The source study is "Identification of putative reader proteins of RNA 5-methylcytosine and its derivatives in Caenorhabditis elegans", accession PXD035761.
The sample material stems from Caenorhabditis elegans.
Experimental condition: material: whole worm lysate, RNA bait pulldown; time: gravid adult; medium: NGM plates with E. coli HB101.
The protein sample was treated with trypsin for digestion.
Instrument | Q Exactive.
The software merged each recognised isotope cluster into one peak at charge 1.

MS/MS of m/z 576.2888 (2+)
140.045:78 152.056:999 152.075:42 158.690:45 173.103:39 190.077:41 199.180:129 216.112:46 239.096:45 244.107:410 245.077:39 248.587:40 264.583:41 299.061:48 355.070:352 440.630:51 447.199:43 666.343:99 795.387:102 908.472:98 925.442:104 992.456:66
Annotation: a2 (216.112); b2 (244.107); y6 (666.343); y7 (795.387); y8 (908.472)
Leading candidate: GWIESAPYTK [0.75]
Precursor neutral mass: 1150.563 Da